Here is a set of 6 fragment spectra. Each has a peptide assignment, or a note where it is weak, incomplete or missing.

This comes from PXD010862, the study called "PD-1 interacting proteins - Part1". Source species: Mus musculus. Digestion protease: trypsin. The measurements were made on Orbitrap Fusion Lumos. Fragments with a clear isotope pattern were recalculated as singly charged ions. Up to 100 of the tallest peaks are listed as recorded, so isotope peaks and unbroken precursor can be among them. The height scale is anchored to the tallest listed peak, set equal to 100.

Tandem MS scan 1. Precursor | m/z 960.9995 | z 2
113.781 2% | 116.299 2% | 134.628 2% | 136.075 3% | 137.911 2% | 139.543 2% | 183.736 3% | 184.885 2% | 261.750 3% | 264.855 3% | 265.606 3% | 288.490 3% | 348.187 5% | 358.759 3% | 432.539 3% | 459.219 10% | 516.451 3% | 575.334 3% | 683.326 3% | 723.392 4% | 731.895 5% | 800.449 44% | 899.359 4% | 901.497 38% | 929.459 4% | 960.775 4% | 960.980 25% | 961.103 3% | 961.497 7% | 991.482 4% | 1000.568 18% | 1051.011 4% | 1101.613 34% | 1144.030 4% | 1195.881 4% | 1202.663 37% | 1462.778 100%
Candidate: LSGSNPYTTVTPQ[+0.9840]IINSK, 60% or LSGSNPYTTVTPQIIN[+0.9840]SK, 10%
Positional isomers that this scan does not fully resolve.
Fragment matches (best match): 348.187: y3 +NSK, 800.449: y7, 901.497: y8 +T, 1000.568: y9 +V, 1101.613: y10 +T, 1202.663: y11 +T, 1462.778: y13 +PY, 731.895: y13++, 459.219: b5, 136.075: imm(Y)

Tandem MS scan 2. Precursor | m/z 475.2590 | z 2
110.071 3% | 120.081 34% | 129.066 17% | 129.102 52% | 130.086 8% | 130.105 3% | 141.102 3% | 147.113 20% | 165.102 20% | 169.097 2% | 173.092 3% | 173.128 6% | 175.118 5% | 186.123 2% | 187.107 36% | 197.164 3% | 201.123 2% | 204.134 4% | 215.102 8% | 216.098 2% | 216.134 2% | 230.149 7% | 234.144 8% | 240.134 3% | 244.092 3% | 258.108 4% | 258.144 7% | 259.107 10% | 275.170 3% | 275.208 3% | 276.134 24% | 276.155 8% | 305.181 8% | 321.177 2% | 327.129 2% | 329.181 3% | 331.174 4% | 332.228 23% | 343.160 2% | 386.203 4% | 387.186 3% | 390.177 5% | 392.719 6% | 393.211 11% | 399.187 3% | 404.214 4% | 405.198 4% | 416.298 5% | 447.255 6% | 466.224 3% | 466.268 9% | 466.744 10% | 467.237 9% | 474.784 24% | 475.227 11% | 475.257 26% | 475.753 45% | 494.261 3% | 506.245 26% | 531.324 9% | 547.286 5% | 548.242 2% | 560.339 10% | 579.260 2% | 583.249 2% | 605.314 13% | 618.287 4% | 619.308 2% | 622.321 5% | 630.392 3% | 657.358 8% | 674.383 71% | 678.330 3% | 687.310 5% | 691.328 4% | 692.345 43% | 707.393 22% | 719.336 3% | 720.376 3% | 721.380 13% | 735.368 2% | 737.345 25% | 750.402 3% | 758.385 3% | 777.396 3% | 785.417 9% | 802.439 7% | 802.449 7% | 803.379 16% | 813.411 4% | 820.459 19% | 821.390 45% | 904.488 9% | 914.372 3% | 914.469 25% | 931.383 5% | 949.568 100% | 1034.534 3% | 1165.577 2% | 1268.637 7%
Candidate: FQNLDK[+57.0215]K, 75%
Fragment matches: 147.113: y1 +K, 332.228: y2 +K[+57.0215], 447.255: y3 +D, 560.339: y4 +L, 674.383: y5 +N, 802.439: y6 +Q, 276.134: b2 +FQ, 390.177: b3 +N, 618.287: b5 +LD, 129.102: y1-H2O, 130.086: y1-NH3, 657.358: y5-NH3, 329.181: y5-NH3++, 785.417: y6-NH3, 392.719: y6-H2O++, 393.211: y6-NH3++, 259.107: b2-NH3, 466.744: precursor-NH3++, 475.257: precursor++, 343.160: internal NLD, 120.081: imm(F), 130.105: y1-H2O iso1

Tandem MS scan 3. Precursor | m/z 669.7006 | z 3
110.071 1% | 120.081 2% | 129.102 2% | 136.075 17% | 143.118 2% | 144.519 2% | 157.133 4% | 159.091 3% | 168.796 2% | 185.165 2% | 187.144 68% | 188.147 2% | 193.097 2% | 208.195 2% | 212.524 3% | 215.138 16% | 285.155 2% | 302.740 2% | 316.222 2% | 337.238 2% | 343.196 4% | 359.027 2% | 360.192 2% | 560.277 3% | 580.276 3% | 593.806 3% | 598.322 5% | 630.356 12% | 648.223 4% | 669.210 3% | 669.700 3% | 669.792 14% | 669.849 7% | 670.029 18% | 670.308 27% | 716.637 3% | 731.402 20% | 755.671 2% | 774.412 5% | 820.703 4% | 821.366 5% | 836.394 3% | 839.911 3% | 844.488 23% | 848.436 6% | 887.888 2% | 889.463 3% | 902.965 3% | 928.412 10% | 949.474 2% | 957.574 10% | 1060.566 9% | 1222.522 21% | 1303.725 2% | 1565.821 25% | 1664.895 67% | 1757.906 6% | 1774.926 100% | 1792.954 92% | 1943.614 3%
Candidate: TIQVENS[+27.9949]HLILTGAGALNK, 35%
Fragment matches: 630.356: y7, 731.402: y8 +T, 844.488: y9 +L, 957.574: y10 +I, 1565.821: y15, 1664.895: y16 +V, 1792.954: y17 +Q, 598.322: y17+++, 215.138: b2 +TI, 343.196: b3 +Q, 129.102: y1-H2O, 774.412: y15-H2O++, 1774.926: y17-H2O, 187.144: a2, 669.700: precursor+++, 110.071: imm(H), 188.147: a2 iso1

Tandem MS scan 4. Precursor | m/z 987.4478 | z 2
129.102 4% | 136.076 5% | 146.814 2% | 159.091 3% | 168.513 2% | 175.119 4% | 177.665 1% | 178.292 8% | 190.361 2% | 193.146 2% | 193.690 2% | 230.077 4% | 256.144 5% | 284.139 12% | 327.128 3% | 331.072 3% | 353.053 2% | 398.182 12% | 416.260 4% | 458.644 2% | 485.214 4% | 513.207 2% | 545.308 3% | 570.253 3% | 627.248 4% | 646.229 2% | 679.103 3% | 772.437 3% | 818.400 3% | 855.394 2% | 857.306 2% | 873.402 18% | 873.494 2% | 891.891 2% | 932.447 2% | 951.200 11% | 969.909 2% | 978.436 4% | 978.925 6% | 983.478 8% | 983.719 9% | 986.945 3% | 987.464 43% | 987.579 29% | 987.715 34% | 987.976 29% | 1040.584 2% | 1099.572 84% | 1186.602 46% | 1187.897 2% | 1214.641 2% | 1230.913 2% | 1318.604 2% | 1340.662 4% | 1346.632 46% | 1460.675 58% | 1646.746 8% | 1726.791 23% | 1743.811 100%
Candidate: DNPWNC[+57.0215]SPETNLEQLR isolated at M+1, 99%
Matched intensity: 62%
Fragment matches: 175.119: y1 +R, 416.260: y3 +QL, 545.308: y4 +E, 772.437: y6 +NL, 1099.572: y9 +PET, 1186.602: y10 +S, 1346.632: y11 +C[+57.0215], 1460.675: y12 +N, 1646.746: y13 +W, 1743.811: y14 +P, 230.077: b2 +DN, 327.128: b3 +P, 513.207: b4 +W, 627.248: b5 +N, 1726.791: y14-NH3, 485.214: a4, 978.436: precursor-NH3++, 986.945: precursor++, 256.144: internal PW-CO, 284.139: internal PW, 398.182: internal NPW, 159.091: imm(W)

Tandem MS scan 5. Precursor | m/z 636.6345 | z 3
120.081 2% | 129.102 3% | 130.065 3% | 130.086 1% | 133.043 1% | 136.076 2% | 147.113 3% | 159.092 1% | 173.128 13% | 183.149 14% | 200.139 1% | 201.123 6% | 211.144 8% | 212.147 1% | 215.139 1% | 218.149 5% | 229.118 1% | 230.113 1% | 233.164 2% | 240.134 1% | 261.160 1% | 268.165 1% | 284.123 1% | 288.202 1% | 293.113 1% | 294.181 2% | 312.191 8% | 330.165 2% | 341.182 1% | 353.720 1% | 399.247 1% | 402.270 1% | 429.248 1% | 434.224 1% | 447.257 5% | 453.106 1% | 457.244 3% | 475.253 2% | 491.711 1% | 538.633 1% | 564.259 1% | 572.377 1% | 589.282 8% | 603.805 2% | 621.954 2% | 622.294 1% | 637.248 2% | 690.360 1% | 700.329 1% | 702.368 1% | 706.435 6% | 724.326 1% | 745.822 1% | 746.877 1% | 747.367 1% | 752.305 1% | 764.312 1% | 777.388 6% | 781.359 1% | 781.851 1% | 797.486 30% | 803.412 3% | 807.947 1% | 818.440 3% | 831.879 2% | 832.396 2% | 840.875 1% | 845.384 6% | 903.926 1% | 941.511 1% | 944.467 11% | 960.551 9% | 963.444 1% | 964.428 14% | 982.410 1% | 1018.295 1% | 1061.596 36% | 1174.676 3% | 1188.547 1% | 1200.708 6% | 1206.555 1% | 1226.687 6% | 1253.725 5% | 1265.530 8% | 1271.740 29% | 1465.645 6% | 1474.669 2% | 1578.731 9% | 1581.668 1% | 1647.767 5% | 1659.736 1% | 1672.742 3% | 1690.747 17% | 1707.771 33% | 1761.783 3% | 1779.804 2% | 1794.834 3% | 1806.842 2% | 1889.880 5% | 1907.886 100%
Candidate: TVELSIPADPANLDSEAK and a calcium ion in place of two protons (+37.947 Da), position not fixed by the fragments, 90%
Fragment matches: 147.113: y1 +K, 218.149: y2 +A, 434.224: y4 +SE, 982.410: y9, 491.711: y9++, 1265.530: y12 +PAD, 1465.645: y14 +SI, 1578.731: y15 +L, 1707.771: y16 +E, 1806.842: y17 +V, 903.926: y17++, 201.123: b2 +TV, 330.165: b3 +E, 1474.669: b14, 1690.747: b16 +SE, 1761.783: b17 +A, 129.102: y1-H2O, 130.086: y1-NH3, 200.139: y2-H2O, 724.326: y14-H2O++, 781.359: y15-NH3++, 845.384: y16-H2O++, 1672.742: b16-H2O, 173.128: a2, 1907.886: precursor, 284.123: internal PAD

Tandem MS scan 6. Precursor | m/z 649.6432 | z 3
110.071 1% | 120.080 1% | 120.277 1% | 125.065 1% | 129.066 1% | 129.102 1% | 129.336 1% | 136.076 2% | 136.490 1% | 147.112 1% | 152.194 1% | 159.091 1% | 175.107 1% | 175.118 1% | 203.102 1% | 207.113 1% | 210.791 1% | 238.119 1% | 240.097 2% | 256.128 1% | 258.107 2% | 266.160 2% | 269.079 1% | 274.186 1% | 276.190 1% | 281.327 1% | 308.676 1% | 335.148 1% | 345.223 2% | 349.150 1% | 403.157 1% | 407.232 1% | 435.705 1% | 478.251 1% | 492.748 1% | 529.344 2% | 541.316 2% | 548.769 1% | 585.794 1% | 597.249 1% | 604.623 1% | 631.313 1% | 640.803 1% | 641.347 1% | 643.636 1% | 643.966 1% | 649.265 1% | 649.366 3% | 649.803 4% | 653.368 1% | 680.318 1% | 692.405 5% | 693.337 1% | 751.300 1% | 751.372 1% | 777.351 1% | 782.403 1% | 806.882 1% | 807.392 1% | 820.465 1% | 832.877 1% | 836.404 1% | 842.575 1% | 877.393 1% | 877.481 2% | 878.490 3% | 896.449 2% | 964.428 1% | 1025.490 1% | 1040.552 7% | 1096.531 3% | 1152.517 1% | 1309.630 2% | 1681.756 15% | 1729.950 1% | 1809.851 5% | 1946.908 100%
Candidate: not identified